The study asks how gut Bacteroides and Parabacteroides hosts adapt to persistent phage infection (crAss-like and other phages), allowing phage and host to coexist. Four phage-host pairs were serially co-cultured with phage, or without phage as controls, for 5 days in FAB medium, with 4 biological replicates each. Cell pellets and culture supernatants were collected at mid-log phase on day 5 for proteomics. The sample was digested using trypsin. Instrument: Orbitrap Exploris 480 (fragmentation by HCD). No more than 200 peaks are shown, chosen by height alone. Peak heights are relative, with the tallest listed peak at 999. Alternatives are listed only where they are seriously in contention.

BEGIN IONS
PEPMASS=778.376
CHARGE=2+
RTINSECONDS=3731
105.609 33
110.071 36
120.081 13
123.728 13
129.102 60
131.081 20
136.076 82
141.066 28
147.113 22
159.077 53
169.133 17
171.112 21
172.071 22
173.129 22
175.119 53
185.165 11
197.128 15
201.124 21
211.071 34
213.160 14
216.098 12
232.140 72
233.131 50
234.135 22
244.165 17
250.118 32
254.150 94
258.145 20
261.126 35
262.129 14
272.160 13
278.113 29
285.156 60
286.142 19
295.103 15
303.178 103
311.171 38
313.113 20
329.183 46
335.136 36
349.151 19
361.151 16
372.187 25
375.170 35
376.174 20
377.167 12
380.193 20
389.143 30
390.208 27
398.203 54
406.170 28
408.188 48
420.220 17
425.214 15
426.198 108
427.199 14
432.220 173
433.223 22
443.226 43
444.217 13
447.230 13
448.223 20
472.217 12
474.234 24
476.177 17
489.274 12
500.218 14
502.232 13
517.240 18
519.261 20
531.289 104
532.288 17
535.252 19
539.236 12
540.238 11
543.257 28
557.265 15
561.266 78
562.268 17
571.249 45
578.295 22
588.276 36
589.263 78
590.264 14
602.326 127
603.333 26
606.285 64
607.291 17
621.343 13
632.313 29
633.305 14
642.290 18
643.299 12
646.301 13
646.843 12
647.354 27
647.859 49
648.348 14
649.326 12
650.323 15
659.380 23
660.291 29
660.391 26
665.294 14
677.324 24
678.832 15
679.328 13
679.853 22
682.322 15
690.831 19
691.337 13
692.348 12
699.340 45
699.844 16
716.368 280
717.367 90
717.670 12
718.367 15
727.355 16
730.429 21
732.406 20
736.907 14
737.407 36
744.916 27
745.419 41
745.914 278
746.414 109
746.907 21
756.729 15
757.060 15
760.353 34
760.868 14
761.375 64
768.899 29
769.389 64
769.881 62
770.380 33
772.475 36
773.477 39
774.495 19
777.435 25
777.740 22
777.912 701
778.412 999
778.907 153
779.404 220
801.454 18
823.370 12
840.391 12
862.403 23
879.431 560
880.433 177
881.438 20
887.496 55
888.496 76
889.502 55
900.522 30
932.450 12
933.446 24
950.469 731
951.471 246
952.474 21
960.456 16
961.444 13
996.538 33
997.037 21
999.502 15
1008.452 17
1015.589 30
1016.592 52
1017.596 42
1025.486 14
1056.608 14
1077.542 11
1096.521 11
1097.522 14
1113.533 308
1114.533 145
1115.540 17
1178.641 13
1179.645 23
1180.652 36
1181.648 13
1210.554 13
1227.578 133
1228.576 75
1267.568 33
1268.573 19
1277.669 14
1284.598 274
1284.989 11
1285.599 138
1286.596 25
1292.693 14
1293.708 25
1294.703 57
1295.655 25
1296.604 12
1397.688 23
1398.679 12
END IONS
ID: ASLGNYAYNAVEAGR
Confidence: very high
Chemical formula: C67H102N20O23; Calculated mass: 1554.7427 Da; Explained intensity: 50%; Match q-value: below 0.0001; Protein match: SusC/RagA family TonB-linked outer membrane protein (DWX27_10575, A0A415NAB7); Location: 905-919; Precursor neutral mass: 1554.737 Da; Order not shown by the fragments: A1-S2
Peaks accounted for:
- y_1, 175.119
- y_2, 232.140
- y_3, 303.178
- y_4, 432.220
- y_5, 531.289
- y_6, 602.326
- y_7, 716.368
- y_8, 879.431
- y_9, 950.469
- y_10, 1113.533
- y_10^2, 557.265
- y_11, 1227.578
- y_12, 1284.598
- y_13, 1397.688
- y_13^2, 699.340
- b_2, 159.077
- b_3, 272.160
- b_4, 329.183
- b_5, 443.226
- b_6, 606.285
- b_7, 677.324
- b_8, 840.391
- y_8-NH3, 862.403
- y_9-H2O, 932.450
- y_9-NH3, 933.446
- y_11-NH3, 1210.554
- y_12-NH3, 1267.568
- y_13-NH3^2, 690.831
- b_2-H2O, 141.066
- b_3-H2O, 254.150
- b_4-H2O, 311.171
- b_5-H2O, 425.214
- b_5-NH3, 426.198
- b_6-H2O, 588.276
- b_6-NH3, 589.263
- b_8-NH3, 823.370
- a_2, 131.081
- a_3, 244.165
- a_6, 578.295
- a_7, 649.326
- int LG, 171.112
- int GN, 172.071
- int SL-CO, 173.129
- int SL, 201.124
- int NY-CO, 250.118
- int SLG, 258.145
- int NY, 278.113
- int LGN, 285.156
- int GNY, 335.136
- int NYA, 349.151
- int SLGN, 372.187
- int GNYA, 406.170
- imm. Y, 136.076
- b_5-NH3 13C, 427.199
- y_4 13C, 433.223
- y_5 13C, 532.288
- b_6-NH3 13C, 590.264
- y_6 13C, 603.333
- b_6 13C, 607.291
- y_13-NH3^2 13C, 691.337
- y_13^2 13C, 699.844
- y_7 13C, 717.367
- y_7 13C2, 718.367
- y_8 13C, 880.433
- y_8 13C2, 881.438
- y_9 13C, 951.471
- y_9 13C2, 952.474
- y_10 13C, 1114.533
- y_10 13C2, 1115.540
- y_11 13C, 1228.576
- y_12-NH3 13C, 1268.573
- y_12 13C, 1285.599
- y_12 13C2, 1286.596
- y_13 13C, 1398.679
Likely co-fragmented peptide: M[Oxidation]INYKDLGLVNTR (2+, m/z 776.91): b_2 261.126, b_3 375.170, y_3 390.208, y_4 489.274, y_6 659.380, y_8 887.496, y_9 1015.589, y_11 1292.693